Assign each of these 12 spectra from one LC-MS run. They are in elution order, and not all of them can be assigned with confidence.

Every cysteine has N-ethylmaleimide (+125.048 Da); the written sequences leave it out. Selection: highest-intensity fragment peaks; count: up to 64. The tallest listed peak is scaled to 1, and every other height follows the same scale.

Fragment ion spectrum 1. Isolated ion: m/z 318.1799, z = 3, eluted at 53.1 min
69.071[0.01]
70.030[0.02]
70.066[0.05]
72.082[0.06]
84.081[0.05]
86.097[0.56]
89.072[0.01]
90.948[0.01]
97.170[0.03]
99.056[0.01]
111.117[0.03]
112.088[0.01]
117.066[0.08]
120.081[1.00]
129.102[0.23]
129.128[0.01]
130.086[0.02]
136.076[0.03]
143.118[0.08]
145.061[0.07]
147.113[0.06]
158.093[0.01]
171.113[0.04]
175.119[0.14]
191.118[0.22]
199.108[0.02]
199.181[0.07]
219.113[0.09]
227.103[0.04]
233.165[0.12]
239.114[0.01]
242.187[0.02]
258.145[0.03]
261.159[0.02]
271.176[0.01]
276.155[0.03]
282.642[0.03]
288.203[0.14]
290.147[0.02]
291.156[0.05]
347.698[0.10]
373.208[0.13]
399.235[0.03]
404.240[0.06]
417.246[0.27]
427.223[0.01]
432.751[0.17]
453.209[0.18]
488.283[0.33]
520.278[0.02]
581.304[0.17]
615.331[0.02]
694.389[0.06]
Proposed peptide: SGLIKYDR with an M+1 precursor (99%)
Ion assignments:
immonium K-NH3	84.081
immonium L/I	86.097
immonium R-NH3	112.088
a2	117.066
immonium Y	136.076
b2	145.061
y1-NH3	158.093
y1	175.119
b3	258.145
y4-NH3++	282.642
y2	290.147
y4++	291.156
y5++	347.698
y6++	404.240
y7++	432.751
y3	453.209
internal IKYD	520.278
y4	581.304
y5	694.389

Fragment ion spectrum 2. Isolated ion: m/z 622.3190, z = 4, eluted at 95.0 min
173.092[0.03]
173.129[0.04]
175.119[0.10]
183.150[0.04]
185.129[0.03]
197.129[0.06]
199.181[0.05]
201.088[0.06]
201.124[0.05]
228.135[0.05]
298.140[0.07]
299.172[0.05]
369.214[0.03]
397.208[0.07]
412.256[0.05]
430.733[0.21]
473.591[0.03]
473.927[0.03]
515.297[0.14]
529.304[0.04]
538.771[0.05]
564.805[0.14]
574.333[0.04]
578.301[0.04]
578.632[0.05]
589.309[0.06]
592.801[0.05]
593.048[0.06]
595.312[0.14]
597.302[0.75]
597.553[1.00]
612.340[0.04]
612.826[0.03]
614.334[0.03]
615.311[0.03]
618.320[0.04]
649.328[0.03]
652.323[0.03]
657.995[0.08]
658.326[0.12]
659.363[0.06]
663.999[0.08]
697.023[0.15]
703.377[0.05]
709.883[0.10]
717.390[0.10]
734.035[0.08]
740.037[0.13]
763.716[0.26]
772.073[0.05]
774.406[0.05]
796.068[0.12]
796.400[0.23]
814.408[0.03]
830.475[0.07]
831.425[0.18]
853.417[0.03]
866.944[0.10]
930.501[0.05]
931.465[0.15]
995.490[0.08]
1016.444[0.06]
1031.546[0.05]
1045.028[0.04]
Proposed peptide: VPAEVQEANETKLSESRAEIER with an M+1 precursor (99%)
Ion assignments:
y1	175.119
b2	197.129
internal PAE	298.140
a4	369.214
b4	397.208
y7++	430.733
y12+++	473.591
y12+++ isotope	473.927
y9++	538.771
y15+++	578.301
y15+++ isotope	578.632
y10++	595.312
y21++++	597.302
y21++++ isotope	597.553
y11++	659.363
y17+++	663.999
y18+++	697.023
y12++	709.883
y19+++	740.037
y20+++	763.716
y13++	774.406
y21+++	796.068
y21+++ isotope	796.400
y14++	831.425
y15++	866.944
y16++	931.465
y17++	995.490
y18++	1045.028

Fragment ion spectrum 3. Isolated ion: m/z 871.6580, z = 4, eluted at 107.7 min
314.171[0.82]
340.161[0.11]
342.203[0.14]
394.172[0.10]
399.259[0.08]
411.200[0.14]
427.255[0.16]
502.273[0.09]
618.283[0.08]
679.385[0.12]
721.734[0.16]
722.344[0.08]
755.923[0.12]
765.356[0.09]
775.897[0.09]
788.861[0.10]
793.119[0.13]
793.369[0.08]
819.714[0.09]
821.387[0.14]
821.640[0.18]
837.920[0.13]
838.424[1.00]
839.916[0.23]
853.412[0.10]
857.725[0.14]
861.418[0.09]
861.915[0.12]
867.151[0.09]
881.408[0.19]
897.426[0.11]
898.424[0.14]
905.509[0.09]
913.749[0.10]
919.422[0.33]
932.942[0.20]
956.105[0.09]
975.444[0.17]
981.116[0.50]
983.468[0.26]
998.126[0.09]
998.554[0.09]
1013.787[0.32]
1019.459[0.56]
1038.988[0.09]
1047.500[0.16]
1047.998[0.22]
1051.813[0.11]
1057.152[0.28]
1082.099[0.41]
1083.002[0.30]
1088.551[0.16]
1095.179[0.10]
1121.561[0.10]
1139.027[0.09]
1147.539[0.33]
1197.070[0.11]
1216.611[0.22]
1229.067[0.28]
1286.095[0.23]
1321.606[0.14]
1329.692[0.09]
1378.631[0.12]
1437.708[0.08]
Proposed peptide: AELLDGQNANYEAQTADSNREM[Oxidation]VSLKEENAR with an M+1 precursor (98%)
Ion assignments:
b3	314.171
internal LLD	342.203
a4	399.259
b4	427.255
y5	618.283
y19+++	722.344
y20+++	765.356
y28++++	793.119
y28++++ isotope	793.369
y21+++	819.714
y29++++	821.387
y29++++ isotope	821.640
y14++	839.916
y22+++	857.725
precursor-NH3++++	867.151
y23+++	881.408
y15++	897.426
y24+++	919.422
y16++	932.942
y26+++	981.116
y17++	983.468
y27+++	1019.459
y18-NH3++	1038.988
y18++	1047.500
y18++ isotope	1047.998
y28+++	1057.152
y20-NH3++	1139.027
y20++	1147.539
y21-CH4SO++	1197.070
y21++	1229.067
y22++	1286.095
y23++	1321.606
y24++	1378.631

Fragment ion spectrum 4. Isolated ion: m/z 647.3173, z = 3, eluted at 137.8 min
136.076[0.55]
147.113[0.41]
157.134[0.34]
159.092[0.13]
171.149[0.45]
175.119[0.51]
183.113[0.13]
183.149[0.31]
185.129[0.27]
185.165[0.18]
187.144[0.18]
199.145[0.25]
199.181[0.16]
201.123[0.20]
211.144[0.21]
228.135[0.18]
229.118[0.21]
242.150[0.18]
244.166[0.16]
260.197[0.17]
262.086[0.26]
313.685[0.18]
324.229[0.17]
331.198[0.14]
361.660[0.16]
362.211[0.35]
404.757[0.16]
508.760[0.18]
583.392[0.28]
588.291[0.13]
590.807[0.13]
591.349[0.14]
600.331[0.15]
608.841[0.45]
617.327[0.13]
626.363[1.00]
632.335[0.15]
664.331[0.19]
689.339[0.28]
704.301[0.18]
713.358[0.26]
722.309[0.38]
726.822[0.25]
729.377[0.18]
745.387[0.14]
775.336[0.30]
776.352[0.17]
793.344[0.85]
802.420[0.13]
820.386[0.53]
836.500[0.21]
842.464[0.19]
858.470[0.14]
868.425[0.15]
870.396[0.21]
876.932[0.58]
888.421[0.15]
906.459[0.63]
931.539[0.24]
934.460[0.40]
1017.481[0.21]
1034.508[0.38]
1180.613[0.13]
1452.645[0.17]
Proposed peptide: [Acetyl]-LHEANDALQLEM[Oxidation]EQLK (35%)
Ion assignments:
y1	147.113
y2	260.197
b6++	361.660
y8-H2O++	508.760
y5-CH4SO	600.331
y5	664.331
b6-H2O	704.301
b6	722.309
y6-CH4SO	729.377
b7-H2O	775.336
y6-NH3	776.352
b7	793.344
y7-CH4SO	842.464
b8-H2O	888.421
y7	906.459

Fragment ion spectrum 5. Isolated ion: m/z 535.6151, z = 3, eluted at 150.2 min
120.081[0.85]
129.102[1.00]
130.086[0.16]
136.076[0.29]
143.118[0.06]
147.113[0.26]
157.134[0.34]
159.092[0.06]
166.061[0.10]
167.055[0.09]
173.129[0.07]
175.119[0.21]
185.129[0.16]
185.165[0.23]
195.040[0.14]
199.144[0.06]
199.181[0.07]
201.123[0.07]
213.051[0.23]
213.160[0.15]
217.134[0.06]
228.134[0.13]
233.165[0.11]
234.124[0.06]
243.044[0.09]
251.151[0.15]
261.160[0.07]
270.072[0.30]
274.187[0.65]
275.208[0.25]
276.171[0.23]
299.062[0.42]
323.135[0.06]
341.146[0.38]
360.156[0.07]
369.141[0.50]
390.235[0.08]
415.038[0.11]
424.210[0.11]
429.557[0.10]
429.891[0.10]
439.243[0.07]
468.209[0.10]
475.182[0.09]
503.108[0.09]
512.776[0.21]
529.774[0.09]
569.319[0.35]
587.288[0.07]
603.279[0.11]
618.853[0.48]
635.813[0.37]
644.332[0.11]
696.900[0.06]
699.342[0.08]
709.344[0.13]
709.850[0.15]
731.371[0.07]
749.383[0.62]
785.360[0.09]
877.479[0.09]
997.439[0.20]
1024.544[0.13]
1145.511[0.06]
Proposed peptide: DN[Ammonia-loss]GVVLFKPFDDKK (75%)
Ion assignments:
immonium F	120.081
y1-H2O	129.102
y1-NH3	130.086
y1	147.113
b2-H2O	195.040
b2	213.051
b3	270.072
y2	275.208
a4	341.146
internal PFD	360.156
b4	369.141
y3	390.235
y7++	439.243
b5	468.209
internal PFDD	475.182
y8++	512.776
y9++	569.319
internal PFDDK	603.279
y10++	618.853
y12++	696.900
y6-H2O	731.371
y6	749.383
y7	877.479
y8	1024.544

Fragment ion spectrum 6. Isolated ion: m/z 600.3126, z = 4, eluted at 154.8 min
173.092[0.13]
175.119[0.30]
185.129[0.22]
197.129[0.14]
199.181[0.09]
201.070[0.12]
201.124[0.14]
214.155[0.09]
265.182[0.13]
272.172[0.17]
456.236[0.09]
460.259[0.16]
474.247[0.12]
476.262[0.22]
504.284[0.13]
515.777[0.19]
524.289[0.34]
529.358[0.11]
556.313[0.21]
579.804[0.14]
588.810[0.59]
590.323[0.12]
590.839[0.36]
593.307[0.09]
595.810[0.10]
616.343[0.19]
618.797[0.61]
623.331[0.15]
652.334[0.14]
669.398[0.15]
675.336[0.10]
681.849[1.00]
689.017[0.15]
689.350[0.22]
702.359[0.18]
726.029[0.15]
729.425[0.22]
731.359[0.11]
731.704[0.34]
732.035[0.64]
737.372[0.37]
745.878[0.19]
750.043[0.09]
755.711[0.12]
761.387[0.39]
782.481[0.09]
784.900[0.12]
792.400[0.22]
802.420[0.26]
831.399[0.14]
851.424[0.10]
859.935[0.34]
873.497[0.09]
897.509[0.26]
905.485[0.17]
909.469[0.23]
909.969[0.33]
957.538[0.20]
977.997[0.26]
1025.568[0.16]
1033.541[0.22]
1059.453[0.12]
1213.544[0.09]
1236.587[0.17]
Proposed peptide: LAQQHVDLQWEQFQDVVRR with an M+3 precursor (99%)
Ion assignments:
y1	175.119
b2	185.129
y4++	265.182
y7++	460.259
y8-NH3++	515.777
y8++	524.289
y4	529.358
y9-H2O++	579.804
y9++	588.810
y15+++	652.334
y10++	681.849
y11-NH3++	737.372
y11++	745.878
y18+++	761.387
b7	792.400
y12++	802.420
y13-NH3++	851.424
y13++	859.935
b8	905.485
y14++	909.469
y14++ isotope	909.969
y15++	977.997
b9	1033.541

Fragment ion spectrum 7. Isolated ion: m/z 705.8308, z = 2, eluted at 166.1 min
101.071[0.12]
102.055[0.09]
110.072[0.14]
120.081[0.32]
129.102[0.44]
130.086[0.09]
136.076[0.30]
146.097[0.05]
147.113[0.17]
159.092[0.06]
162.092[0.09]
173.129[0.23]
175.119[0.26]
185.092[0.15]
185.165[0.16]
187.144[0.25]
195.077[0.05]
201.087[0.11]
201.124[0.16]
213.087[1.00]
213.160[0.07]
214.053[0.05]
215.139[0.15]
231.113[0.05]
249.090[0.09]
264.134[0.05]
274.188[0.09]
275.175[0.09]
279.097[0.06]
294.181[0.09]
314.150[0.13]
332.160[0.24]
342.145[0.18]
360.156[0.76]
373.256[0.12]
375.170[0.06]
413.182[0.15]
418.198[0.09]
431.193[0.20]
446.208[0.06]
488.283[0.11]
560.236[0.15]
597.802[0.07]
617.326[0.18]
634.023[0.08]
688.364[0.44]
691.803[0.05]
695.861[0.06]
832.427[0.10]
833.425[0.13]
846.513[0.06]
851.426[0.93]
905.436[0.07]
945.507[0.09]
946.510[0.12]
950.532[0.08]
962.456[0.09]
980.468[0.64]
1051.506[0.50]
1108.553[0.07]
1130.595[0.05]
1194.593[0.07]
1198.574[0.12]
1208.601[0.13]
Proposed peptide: [Delta:H(2)C(2)]-EGFAEYAEDVVR (85%)
Ion assignments:
immonium E	102.055
immonium F	120.081
immonium Y	136.076
y1	175.119
a2	185.092
b2-H2O	195.077
internal AE	201.087
b2	213.087
y2	274.188
a3	332.160
b3-H2O	342.145
b3	360.156
y3	373.256
b4-H2O	413.182
b4	431.193
y4	488.283
b5	560.236
y5	617.326
y6	688.364
y7	851.426
y8-H2O	962.456
y8	980.468
y9	1051.506
y10	1198.574

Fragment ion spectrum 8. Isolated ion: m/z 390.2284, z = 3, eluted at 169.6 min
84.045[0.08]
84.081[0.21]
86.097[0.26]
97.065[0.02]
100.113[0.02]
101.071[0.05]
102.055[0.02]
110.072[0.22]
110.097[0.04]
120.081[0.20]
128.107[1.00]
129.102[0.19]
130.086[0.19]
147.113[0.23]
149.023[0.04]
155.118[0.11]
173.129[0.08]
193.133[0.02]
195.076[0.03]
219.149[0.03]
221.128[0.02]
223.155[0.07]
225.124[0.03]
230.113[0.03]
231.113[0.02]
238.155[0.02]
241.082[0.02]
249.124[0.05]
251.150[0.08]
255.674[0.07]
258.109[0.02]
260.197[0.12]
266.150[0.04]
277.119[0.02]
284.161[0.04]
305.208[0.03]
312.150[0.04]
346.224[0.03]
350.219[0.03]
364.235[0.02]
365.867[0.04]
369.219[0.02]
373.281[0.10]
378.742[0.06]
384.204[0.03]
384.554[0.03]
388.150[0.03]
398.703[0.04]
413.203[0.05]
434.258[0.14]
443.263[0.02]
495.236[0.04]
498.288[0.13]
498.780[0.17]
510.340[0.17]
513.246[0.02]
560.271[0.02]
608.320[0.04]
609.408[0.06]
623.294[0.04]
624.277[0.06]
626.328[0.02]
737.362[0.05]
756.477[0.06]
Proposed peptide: [Acetyl]-LQEFVHILK (90%)
Ion assignments:
immonium E-H2O	84.045
immonium K-NH3	84.081
immonium L/I	86.097
immonium Q	101.071
immonium E	102.055
immonium H	110.072
immonium F	120.081
a1	128.107
y1-H2O	129.102
y1-NH3	130.086
y1	147.113
internal HI-CO	223.155
internal QE-CO	230.113
internal EF-CO	249.124
internal HI	251.150
y4++	255.674
internal QE	258.109
y2	260.197
b2-H2O	266.150
internal EF	277.119
b2	284.161
y5++	305.208
internal VHI	350.219
internal HIL	364.235
y3	373.281
y6++	378.742
internal FVH	384.204
precursor-NH3+++	384.554
b6++	398.703
b3	413.203
y7-H2O++	434.258
y7++	443.263
y8-H2O++	498.288
y8-NH3++	498.780
y4	510.340
internal EFVH	513.246
b4	560.271
y5	609.408
y6	756.477

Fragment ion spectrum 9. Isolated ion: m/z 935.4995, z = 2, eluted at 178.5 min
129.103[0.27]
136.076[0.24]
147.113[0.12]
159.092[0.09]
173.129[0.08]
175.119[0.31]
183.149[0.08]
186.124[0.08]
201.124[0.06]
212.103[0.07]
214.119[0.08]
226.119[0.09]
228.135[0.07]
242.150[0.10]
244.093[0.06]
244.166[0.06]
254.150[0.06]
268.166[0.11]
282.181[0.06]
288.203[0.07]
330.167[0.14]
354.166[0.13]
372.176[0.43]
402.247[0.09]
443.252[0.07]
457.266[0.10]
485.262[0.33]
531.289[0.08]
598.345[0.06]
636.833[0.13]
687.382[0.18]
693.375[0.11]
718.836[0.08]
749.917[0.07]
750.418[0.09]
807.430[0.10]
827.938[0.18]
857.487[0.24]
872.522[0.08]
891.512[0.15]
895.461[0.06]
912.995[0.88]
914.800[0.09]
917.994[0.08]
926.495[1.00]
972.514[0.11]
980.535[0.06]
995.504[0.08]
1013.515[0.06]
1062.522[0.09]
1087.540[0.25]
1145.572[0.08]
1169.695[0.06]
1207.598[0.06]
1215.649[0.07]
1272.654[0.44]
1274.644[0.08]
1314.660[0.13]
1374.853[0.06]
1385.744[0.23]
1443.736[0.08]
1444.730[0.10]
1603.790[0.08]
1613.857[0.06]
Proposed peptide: [Acetyl]-ITDIIGKDDGLGVENLR (85%)
Ion assignments:
y1	175.119
internal GK	186.124
internal NL	228.135
internal EN	244.093
y2	288.203
internal TDI	330.167
b3-H2O	354.166
b3	372.176
y3	402.247
internal TDII	443.252
a4	457.266
b4	485.262
y4	531.289
b5	598.345
y12++	636.833
y6	687.382
y13++	693.375
y14++	749.917
y14++ isotope	750.418
y15++	807.430
y8	857.487
precursor-H2O++	926.495
y9	972.514
b9-H2O	995.504
b9	1013.515
y10	1087.540
y12	1272.654
y13	1385.744
y15	1613.857

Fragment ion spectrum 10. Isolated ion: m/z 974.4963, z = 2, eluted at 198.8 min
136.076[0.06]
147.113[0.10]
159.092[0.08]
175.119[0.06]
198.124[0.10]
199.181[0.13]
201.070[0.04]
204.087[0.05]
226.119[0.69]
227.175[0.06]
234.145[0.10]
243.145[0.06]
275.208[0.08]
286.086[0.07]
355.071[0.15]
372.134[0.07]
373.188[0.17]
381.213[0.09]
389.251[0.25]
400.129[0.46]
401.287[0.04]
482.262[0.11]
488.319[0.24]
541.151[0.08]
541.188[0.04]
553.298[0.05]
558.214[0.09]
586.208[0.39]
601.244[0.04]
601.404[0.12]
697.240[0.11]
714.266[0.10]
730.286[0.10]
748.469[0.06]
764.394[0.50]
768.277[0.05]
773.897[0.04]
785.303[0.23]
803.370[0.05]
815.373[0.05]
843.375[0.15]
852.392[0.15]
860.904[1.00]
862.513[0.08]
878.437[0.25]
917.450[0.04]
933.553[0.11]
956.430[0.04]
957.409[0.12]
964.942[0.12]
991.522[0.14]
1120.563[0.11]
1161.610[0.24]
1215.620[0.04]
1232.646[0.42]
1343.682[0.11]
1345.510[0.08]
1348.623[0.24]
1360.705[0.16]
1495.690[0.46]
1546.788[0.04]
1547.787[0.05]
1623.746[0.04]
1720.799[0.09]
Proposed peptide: LLPQFCELNPNATFSK with an M+1 precursor (90%)
Ion assignments:
y1	147.113
a2	199.181
b2	227.175
y2	234.145
internal PQF	373.188
y3	381.213
y4	482.262
y5	553.298
internal PQFC	601.244
internal PQFCE	730.286
y7	764.394
y13-H2O++	803.370
internal PQFCEL	843.375
y14-NH3++	852.392
y14++	860.904
y8	878.437
y15++	917.450
y9	991.522
y10	1120.563
y11	1348.623
y12	1495.690
y13	1623.746
y14	1720.799

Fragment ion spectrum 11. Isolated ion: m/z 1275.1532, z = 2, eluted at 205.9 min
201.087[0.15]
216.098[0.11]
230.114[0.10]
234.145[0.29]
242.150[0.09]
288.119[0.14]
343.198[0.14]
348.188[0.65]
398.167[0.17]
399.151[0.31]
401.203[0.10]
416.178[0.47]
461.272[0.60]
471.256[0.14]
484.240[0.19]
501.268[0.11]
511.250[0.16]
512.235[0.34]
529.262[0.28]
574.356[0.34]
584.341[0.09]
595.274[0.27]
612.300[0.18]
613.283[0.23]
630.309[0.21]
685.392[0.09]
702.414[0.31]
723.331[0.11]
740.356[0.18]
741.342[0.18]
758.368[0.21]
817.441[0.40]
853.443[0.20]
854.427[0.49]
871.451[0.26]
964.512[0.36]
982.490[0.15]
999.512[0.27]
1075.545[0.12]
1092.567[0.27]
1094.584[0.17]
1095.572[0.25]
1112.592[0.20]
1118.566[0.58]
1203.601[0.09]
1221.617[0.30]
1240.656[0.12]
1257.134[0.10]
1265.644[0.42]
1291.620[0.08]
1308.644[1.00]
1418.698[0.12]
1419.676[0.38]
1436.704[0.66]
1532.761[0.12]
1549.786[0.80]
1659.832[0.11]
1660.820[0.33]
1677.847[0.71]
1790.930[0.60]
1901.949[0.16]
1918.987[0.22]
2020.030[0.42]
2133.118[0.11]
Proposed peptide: QSAEITQLQLQSEQFDQLLNSK with an M+1 precursor (99%)
Ion assignments:
internal AE	201.087
b2	216.098
internal TQ	230.114
y2	234.145
internal QL	242.150
internal SAE	288.119
internal ITQ	343.198
y3	348.188
b4-H2O	398.167
b4-NH3	399.151
internal SAEI	401.203
b4	416.178
y4	461.272
internal TQLQ	471.256
a5	501.268
b5-H2O	511.250
b5-NH3	512.235
b5	529.262
y5	574.356
b6-H2O	612.300
b6-NH3	613.283
b6	630.309
y6-NH3	685.392
y6	702.414
b7-H2O	740.356
b7-NH3	741.342
b7	758.368
y7	817.441
b8-H2O	853.443
b8-NH3	854.427
b8	871.451
y8	964.512
b9-NH3	982.490
b9	999.512
y9-NH3	1075.545
y9	1092.567
b10-H2O	1094.584
b10-NH3	1095.572
b10	1112.592
y10-H2O	1203.601
y10	1221.617
b11	1240.656
precursor-H2O++	1265.644
y11-NH3	1291.620
y11	1308.644
y12-H2O	1418.698
y12-NH3	1419.676
y12	1436.704
y13-NH3	1532.761
y13	1549.786
y14-H2O	1659.832
y14-NH3	1660.820
y14	1677.847
y15	1790.930
y16-NH3	1901.949
y16	1918.987
y17	2020.030
y18	2133.118

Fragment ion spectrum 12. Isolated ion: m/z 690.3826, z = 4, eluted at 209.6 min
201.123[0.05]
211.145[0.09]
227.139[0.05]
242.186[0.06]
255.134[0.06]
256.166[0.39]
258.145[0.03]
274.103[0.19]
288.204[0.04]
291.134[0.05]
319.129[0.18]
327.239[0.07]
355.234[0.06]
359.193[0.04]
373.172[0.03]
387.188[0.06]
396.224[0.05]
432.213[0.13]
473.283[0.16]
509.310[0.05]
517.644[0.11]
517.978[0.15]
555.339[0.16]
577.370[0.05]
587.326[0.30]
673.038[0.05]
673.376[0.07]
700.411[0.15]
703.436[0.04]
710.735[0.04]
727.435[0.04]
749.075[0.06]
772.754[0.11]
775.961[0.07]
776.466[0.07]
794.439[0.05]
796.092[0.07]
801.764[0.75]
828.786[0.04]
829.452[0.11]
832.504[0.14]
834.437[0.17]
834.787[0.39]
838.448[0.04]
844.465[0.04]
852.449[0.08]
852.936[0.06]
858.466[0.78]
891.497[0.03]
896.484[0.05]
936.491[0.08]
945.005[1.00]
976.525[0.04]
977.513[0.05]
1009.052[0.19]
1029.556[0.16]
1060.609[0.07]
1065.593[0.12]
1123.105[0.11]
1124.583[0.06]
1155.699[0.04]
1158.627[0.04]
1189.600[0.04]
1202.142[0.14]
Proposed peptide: ALAVSADLKPNGIREVFFELNGQLR with an M+1 precursor (99%)
Ion assignments:
internal LK	242.186
b3	256.166
internal AVS	258.145
internal SAD	274.103
y2	288.204
a4	327.239
b4	355.234
internal VSAD	373.172
internal SADL	387.188
y4	473.283
y5	587.326
y17+++	673.038
y17+++ isotope	673.376
y6	700.411
y18+++	710.735
y19+++	749.075
y20+++	772.754
y21+++	801.764
y7	829.452
y22+++	834.787
y23+++	858.466
b17++	891.497
y15++	896.484
y16-NH3++	936.491
y16++	945.005
y8	976.525
y17++	1009.052
b19++	1029.556
y18++	1065.593
y19++	1123.105
y20++	1158.627
y21++	1202.142

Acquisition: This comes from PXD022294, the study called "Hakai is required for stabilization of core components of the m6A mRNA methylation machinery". Origin (species): Drosophila melanogaster. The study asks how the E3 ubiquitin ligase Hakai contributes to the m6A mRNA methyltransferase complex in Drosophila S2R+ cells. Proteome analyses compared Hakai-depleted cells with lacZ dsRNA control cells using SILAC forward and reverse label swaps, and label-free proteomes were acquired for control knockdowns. Experimental condition: strain: S2R+; material: cells; genotype: control knockdown (lacZ dsRNA). Enzyme used for proteolysis: trypsin. Fragmentation was carried out by HCD, with Q Exactive Plus as the instrument.